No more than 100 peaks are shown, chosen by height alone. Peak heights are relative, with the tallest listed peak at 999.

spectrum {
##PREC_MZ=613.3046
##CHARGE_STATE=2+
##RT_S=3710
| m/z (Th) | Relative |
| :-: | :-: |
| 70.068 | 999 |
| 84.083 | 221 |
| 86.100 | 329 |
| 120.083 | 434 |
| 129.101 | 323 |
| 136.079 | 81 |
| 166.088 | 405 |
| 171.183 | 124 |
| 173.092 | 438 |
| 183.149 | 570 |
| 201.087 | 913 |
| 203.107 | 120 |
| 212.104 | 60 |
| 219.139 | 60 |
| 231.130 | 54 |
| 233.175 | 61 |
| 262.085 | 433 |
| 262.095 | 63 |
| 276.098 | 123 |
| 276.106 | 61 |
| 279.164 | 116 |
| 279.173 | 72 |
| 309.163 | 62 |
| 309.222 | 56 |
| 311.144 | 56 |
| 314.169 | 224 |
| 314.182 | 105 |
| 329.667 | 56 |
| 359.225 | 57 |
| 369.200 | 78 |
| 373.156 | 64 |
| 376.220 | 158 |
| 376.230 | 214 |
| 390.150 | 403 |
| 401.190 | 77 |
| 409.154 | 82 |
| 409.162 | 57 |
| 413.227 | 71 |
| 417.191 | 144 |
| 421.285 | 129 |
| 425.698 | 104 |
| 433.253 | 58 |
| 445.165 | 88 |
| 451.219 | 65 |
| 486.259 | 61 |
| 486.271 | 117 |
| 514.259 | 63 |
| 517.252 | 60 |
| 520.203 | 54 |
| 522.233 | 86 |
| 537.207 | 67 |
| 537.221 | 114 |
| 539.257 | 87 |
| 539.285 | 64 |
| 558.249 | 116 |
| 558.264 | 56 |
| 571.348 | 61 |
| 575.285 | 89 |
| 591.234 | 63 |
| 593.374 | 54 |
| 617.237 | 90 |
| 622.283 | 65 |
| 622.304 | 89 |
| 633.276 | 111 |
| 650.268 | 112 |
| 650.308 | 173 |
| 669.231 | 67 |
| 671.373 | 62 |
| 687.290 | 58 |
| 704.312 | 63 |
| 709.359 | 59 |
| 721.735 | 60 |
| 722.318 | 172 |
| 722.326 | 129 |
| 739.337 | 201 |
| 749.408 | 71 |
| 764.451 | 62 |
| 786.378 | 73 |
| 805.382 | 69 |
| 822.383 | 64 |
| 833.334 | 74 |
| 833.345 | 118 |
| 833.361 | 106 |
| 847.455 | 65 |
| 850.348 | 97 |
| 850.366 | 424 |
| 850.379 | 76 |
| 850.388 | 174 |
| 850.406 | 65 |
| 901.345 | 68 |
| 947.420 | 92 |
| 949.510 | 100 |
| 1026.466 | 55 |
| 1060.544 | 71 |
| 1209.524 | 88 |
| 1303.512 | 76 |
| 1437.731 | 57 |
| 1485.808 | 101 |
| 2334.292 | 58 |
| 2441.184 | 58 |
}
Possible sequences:
1) AELFNM[Oxidation]QPLF [99%]
Modified residues: oxidation on M6
Monoisotopic mass: 1224.5849 Da
Error: +7.9 ppm
Explained intensity: 35%
Bonds covered: 7 of 9
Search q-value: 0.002
Protein's organism: Homo sapiens
Measured neutral mass: 1224.595 Da
Fragment assignments: 70.068 immonium P | 201.087 b2 | 173.092 a2 | 120.083 immonium F | 166.088 y1 | 314.169 b3 | 722.318 b6 | 376.220 y3 | 833.345 b7-NH3 | 486.271 y4-H2O | 558.249 b5-NH3 | 947.420 b8 | 575.285 b5 | 409.154 int(FNM[Oxidation]) | 850.379 b7 | 786.378 b7-CH4SO | 279.173 y2 | 822.383 a7 | 373.156 int(M[Oxidation]QP) | 704.312 b6-H2O

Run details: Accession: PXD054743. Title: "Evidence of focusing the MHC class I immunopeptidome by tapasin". The sample under study is from Homo sapiens. The peptides were analyzed without enzymatic digestion. MS instrument: TripleTOF 5600.